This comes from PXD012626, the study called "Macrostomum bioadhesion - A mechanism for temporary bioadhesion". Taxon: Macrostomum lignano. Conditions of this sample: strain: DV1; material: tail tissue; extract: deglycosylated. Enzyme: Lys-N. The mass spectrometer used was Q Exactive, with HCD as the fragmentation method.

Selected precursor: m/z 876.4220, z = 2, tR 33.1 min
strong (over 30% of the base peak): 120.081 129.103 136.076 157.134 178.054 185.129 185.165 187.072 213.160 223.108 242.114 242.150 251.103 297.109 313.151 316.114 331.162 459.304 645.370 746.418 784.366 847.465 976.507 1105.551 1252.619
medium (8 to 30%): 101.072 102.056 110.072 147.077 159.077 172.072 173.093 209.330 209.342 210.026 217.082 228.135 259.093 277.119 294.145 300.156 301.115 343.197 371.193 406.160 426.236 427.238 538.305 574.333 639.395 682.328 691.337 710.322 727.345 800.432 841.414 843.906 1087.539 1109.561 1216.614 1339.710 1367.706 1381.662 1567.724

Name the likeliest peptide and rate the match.
ALGEEFEETTADGRKV
Conf.: 0.90

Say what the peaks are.
immonium E: 102.06
immonium F: 120.08
a2: 157.13
internal GE-CO: 159.08
internal TA: 173.09
b2: 185.13
internal GE: 187.07
b3: 242.15
internal EE: 259.09
internal EF: 277.12
internal LGE: 300.16
internal GEE: 316.11
a4: 343.20
b4: 371.19
internal EEF: 406.16
y4: 459.30
y5: 574.33
y6: 645.37
y12-H2O++: 682.33
y12++: 691.34
y7: 746.42
y14++: 784.37
y8: 847.47
y9: 976.51
y10-H2O: 1087.54
y10: 1105.55
y11: 1252.62
y12: 1381.66
y14: 1567.72

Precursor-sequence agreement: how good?
The calculated m/z is 876.4260, so the error is -4.5 ppm.

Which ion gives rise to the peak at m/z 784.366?
m/z 784.366 represents y14++, namely the last 14 residues (GEEFEETTADGRKV), charge 2+.